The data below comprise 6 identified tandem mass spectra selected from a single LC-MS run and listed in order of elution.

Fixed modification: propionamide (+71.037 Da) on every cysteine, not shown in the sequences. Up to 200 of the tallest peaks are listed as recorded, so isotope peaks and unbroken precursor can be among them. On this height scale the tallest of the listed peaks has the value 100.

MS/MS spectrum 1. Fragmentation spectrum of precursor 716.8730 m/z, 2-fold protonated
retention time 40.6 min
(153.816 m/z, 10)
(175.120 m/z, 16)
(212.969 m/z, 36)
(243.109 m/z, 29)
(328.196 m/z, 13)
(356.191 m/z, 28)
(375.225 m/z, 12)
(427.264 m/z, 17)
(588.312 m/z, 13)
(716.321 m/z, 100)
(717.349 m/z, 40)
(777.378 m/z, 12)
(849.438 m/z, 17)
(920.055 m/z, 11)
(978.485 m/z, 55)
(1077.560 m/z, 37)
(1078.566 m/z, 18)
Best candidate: GGGALVENTTTGLSR (prob. 90%)
Chemical formula: C58H101N19O23
Order taken from the database: G1-A4, N8-S14
Fragment ions:
* 175.120 = y1
* 849.438 = y8
* 978.485 = y9
* 1077.560 = y10
* 243.109 = b4
* 356.191 = b5
* 328.196 = a5
* 1078.566 = y10 M+1

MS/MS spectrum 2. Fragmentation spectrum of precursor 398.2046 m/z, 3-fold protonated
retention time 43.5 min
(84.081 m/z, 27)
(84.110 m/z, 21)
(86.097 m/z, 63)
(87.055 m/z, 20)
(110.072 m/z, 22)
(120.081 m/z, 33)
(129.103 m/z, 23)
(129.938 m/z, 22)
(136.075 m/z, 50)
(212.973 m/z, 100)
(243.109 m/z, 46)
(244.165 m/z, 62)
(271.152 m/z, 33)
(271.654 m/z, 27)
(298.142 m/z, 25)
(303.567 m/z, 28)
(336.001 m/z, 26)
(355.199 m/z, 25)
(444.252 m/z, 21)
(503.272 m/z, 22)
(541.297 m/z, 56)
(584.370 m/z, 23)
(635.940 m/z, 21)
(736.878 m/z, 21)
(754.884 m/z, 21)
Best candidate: AGNFYVPAEPK (prob. 90%)
Chemical formula: C56H81N13O16
Order taken from the database: A1-N3, F4-V6, P7-E9, P10-K11
Fragment ions:
* 244.165 = y2
* 541.297 = y5
* 271.152 = y5++
* 243.109 = b3
* 129.103 = y1-H2O
* 355.199 = y3-H2O
* 298.142 = PAE internal
* 84.081 = imm(K-NH3)
* 87.055 = imm(N)
* 120.081 = imm(F)
* 136.075 = imm(Y)

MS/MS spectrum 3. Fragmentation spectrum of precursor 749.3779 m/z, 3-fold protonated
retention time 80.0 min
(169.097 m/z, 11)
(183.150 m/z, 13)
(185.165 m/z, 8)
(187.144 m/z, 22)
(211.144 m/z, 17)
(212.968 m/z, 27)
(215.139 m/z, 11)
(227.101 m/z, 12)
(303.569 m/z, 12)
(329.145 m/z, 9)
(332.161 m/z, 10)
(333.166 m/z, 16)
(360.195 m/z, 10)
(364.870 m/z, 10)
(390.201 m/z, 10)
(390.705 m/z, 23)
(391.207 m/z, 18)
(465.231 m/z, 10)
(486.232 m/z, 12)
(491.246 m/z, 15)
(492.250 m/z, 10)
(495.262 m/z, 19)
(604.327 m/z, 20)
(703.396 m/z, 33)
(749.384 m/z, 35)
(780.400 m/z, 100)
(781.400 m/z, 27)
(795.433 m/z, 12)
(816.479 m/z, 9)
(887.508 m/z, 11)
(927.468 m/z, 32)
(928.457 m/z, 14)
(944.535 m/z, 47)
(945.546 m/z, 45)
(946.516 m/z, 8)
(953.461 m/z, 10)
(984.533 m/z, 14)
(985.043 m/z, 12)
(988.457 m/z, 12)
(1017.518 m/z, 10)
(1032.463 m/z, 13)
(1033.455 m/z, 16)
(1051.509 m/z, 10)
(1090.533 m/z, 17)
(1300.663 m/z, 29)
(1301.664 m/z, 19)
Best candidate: NKENPVYTPLYFPEELHR (prob. 90%)
Chemical formula: C104H152N26O30
Order taken from the database: N1-N4, P5-T8, P9-L10, P13-R18
Fragment ions:
* 780.400 = y6
* 390.705 = y6++
* 927.468 = y7
* 1090.533 = y8
* 1300.663 = y10
* 486.232 = b4
* 333.166 = b6-NH3++
* 928.457 = b8-H2O
* 749.384 = precursor+++
* 360.195 = PVY internal
* 391.207 = y6++ M+1
* 781.400 = y6 M+1
* 1301.664 = y10 M+1

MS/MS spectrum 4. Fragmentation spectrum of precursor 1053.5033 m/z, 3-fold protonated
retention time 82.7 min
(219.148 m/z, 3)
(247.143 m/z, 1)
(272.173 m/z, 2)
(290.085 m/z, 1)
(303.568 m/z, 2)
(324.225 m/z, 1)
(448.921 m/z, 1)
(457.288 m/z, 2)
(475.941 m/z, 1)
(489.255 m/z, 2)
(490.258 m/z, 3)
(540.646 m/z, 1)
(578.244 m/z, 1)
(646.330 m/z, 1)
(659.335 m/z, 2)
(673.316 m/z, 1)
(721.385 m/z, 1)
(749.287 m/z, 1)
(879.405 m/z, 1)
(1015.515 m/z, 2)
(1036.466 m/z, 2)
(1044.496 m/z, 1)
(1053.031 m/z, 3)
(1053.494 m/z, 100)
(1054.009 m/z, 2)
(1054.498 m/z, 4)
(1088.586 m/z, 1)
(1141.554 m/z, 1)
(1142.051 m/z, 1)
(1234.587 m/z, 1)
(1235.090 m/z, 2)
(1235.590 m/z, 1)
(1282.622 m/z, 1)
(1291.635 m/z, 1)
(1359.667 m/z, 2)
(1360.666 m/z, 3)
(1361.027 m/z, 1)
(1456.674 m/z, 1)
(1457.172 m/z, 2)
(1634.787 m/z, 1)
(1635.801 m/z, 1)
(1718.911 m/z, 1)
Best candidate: FVDTDIWNQYLEYQQSLLNESDGKPR (prob. 90%)
Chemical formula: C141H208N36O47
Order taken from the database: F1-V2, D3-D5, N8-E12, Y13-L17, L18-E20, S21-D22, G23-K24, P25-R26
Fragment ions:
* 272.173 = y2
* 457.288 = y4
* 659.335 = y6
* 1015.515 = y9
* 1634.787 = y14
* 1141.554 = y19++
* 1234.587 = y20++
* 1456.674 = y24++
* 247.143 = b2
* 578.244 = b5
* 1282.622 = y21-NH3++
* 673.316 = b6-H2O
* 219.148 = a2
* 1142.051 = y19++ M+1
* 1235.090 = y20++ M+1
* 1235.590 = y20++ M+2
* 1457.172 = y24++ M+1
* 1635.801 = y14 M+1

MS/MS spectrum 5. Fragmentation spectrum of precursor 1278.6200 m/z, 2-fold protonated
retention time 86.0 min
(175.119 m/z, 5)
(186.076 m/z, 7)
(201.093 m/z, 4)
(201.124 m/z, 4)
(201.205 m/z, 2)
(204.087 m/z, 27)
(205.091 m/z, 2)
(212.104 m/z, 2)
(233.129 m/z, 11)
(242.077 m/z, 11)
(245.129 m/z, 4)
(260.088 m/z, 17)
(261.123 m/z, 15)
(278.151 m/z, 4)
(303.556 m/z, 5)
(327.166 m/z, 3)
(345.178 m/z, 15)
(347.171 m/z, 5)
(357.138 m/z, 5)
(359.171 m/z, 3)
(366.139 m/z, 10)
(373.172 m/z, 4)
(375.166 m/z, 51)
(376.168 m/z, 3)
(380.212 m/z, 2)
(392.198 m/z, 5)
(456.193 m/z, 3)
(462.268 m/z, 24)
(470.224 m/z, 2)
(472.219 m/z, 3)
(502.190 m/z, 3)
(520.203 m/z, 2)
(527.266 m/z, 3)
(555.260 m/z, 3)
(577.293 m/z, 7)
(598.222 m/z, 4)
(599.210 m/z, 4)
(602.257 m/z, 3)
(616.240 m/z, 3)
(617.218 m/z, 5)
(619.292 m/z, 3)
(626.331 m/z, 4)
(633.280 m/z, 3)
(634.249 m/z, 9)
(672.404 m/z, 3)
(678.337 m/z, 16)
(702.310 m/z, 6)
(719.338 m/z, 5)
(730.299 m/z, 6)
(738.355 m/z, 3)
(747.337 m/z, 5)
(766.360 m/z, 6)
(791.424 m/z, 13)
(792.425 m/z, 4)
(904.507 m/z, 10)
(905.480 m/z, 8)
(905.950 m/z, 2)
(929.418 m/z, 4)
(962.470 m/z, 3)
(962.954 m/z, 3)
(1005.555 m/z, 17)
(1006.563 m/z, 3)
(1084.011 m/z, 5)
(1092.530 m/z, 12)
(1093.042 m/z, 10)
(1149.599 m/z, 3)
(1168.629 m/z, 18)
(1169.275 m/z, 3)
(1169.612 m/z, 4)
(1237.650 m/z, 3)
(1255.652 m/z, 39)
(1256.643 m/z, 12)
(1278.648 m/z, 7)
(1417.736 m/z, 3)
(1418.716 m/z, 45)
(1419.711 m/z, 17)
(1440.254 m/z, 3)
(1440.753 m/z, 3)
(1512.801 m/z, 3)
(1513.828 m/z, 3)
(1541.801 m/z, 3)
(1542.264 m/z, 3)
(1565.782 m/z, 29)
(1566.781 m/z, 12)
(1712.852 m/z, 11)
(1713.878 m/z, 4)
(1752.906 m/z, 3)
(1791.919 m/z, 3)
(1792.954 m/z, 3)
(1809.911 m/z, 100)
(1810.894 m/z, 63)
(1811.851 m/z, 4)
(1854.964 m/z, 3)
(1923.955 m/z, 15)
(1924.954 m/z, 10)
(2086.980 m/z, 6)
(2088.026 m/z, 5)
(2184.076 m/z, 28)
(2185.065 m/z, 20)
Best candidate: GSDIPYNPFFYSYTLLTDSSIR (prob. 99%)
Chemical formula: C119H170N26O37
Order taken from the database: G1-D3, S19-I21
Fragment ions:
* 175.119 = y1
* 462.268 = y4
* 577.293 = y5
* 678.337 = y6
* 791.424 = y7
* 904.507 = y8
* 1005.555 = y9
* 1168.629 = y10
* 1255.652 = y11
* 1418.716 = y12
* 1565.782 = y13
* 1712.852 = y14
* 1809.911 = y15
* 1923.955 = y16
* 962.470 = y16++
* 2184.076 = y18
* 1092.530 = y18++
* 260.088 = b3
* 373.172 = b4
* 470.224 = b5
* 633.280 = b6
* 747.337 = b7
* 1237.650 = y11-H2O
* 1084.011 = y18-NH3++
* 242.077 = b3-H2O
* 730.299 = b7-NH3
* 345.178 = a4
* 719.338 = a7
* 201.124 = SI internal
* 212.104 = NP internal
* 233.129 = PY-CO internal
* 245.129 = PF internal
* 261.123 = PY internal
* 359.171 = NPF internal
* 375.166 = PYN internal
* 392.198 = PFF internal
* 472.219 = PYNP internal
* 555.260 = PFFY internal
* 766.360 = PYNPFF internal
* 376.168 = PYN internal M+1
* 792.425 = y7 M+1
* 1006.563 = y9 M+1
* 1419.711 = y12 M+1
* 1566.781 = y13 M+1
* 1924.954 = y16 M+1
* 2185.065 = y18 M+1

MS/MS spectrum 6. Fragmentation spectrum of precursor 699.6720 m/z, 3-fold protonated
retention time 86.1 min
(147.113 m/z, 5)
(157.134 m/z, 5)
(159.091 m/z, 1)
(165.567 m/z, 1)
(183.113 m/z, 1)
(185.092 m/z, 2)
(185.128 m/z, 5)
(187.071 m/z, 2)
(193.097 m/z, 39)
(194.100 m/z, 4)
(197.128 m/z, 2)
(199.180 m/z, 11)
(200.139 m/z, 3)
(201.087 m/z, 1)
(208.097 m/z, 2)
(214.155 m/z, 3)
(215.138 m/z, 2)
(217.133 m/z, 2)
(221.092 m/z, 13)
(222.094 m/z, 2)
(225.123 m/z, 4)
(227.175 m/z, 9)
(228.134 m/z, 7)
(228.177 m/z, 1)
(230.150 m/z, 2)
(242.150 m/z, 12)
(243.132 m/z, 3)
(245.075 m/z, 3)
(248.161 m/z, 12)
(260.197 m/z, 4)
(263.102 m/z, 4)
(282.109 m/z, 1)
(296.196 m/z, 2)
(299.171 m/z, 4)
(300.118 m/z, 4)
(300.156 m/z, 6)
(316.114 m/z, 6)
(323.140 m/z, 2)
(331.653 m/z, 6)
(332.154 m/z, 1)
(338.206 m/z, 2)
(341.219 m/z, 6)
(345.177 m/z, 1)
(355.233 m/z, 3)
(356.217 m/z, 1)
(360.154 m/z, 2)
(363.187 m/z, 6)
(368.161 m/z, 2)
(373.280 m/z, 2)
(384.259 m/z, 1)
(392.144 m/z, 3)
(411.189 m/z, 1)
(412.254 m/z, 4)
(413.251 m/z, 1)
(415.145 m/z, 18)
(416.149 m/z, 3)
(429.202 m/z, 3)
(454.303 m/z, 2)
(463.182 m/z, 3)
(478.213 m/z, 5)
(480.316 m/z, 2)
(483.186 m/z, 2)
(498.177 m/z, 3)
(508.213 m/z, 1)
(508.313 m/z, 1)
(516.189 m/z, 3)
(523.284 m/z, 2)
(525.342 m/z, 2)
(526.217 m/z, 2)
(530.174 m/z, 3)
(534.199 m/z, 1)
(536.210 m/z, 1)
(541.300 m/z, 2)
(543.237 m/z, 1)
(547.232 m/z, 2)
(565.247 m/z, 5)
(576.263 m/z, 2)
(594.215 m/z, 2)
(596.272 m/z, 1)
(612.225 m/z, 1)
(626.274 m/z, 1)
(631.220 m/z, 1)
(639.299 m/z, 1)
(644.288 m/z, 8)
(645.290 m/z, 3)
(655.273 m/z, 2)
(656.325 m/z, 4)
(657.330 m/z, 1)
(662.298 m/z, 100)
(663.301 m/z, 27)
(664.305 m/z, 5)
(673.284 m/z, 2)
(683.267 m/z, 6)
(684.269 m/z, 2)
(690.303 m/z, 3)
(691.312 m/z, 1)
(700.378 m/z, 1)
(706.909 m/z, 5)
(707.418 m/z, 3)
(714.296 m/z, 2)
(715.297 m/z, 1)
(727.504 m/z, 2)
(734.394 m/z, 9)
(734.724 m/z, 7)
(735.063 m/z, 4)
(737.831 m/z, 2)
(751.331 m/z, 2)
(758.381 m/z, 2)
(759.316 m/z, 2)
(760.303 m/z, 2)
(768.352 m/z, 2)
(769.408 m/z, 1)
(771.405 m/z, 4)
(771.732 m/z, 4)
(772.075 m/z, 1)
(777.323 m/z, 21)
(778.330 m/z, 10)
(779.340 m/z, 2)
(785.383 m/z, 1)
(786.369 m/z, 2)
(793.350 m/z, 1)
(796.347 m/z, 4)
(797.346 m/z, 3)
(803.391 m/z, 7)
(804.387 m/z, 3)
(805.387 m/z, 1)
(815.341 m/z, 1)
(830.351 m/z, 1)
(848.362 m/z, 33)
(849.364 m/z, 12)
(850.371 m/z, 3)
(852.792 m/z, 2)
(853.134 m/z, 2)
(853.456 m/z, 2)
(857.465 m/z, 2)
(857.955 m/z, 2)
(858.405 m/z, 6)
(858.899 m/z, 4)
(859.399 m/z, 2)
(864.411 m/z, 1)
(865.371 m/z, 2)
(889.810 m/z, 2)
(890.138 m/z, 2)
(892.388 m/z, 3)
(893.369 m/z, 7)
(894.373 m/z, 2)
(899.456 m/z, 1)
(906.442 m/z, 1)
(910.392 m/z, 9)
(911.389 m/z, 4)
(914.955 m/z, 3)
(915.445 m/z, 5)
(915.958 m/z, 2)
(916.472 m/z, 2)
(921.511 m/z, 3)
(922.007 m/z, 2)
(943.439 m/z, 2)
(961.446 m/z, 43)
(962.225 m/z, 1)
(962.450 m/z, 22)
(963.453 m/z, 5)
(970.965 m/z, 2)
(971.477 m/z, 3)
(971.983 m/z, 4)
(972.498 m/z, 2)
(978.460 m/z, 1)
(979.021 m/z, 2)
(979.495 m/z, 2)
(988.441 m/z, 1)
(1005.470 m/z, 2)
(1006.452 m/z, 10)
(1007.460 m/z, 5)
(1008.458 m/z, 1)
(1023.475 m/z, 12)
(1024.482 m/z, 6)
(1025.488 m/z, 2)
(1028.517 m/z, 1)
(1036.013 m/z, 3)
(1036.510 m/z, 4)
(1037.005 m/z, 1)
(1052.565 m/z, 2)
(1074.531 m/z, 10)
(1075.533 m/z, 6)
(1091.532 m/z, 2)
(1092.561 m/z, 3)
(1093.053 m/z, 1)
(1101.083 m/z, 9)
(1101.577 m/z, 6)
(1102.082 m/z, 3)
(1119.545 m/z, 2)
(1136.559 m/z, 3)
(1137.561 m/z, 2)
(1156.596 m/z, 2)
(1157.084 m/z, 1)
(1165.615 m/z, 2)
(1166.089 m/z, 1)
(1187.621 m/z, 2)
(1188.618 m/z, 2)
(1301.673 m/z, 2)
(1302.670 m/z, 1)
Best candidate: GYFDEALNLILADPSDDTK (prob. 99%)
Chemical formula: C93H141N21O34
Order taken from the database: G1-Y2
Fragment ions:
* 147.113 = y1
* 248.161 = y2
* 363.187 = y3
* 478.213 = y4
* 565.247 = y5
* 662.298 = y6
* 331.653 = y6++
* 777.323 = y7
* 848.362 = y8
* 961.446 = y9
* 1074.531 = y10
* 1187.621 = y11
* 221.092 = b2
* 368.161 = b3
* 483.186 = b4
* 612.225 = b5
* 683.267 = b6
* 796.347 = b7
* 910.392 = b8
* 1023.475 = b9
* 1136.559 = b10
* 230.150 = y2-H2O
* 345.177 = y3-H2O
* 547.232 = y5-H2O
* 644.288 = y6-H2O
* 323.140 = y6-NH3++
* 759.316 = y7-H2O
* 760.303 = y7-NH3
* 830.351 = y8-H2O
* 943.439 = y9-H2O
* 734.394 = y14-H2O++
* 594.215 = b5-H2O
* 892.388 = b8-H2O
* 893.369 = b8-NH3
* 1005.470 = b9-H2O
* 1006.452 = b9-NH3
* 1119.545 = b10-NH3
* 193.097 = a2
* 655.273 = a6
* 768.352 = a7
* 157.134 = AL-CO internal
* 185.092 = PS internal
* 185.128 = AL internal
* 187.071 = AD internal
* 199.180 = LI-CO internal
* 200.139 = LN-CO internal
* 201.087 = EA internal
* 227.175 = LI internal
* 228.134 = LN internal
* 245.075 = DE internal
* 263.102 = FD internal
* 282.109 = DPS-H2O internal
* 299.171 = ALN internal
* 300.118 = DPS internal
* 300.156 = LAD internal
* 316.114 = DEA internal
* 341.219 = LNL internal
* 392.144 = FDE internal
* 412.254 = ALNL internal
* 415.145 = DPSD internal
* 454.303 = LNLI internal
* 463.182 = FDEA internal
* 516.189 = PSDDT internal
* 194.100 = a2 M+1
* 222.094 = b2 M+1
* 228.177 = LI internal M+1
* 332.154 = y6++ M+1
* 416.149 = DPSD internal M+1
* 645.290 = y6-H2O M+1
* 663.301 = y6 M+1
* 664.305 = y6 M+2
* 684.269 = b6 M+1
* 778.330 = y7 M+1
* 779.340 = y7 M+2
* 797.346 = b7 M+1
* 849.364 = y8 M+1
* 850.371 = y8 M+2
* 894.373 = b8-NH3 M+1
* 911.389 = b8 M+1
* 962.450 = y9 M+1
* 963.453 = y9 M+2
* 1007.460 = b9-NH3 M+1
* 1008.458 = b9-NH3 M+2
* 1024.482 = b9 M+1
* 1025.488 = b9 M+2
* 1075.533 = y10 M+1
* 1137.561 = b10 M+1
* 1188.618 = y11 M+1

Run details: The sample was obtained from Bos taurus. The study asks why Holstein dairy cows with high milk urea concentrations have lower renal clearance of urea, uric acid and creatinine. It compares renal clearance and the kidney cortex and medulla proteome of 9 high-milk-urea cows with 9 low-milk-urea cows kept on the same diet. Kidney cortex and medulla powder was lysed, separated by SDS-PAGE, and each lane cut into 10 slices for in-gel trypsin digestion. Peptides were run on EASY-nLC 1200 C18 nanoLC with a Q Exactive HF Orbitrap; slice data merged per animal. The peptides come from proteins digested with trypsin. Measurements were performed with Q Exactive HF as the instrument.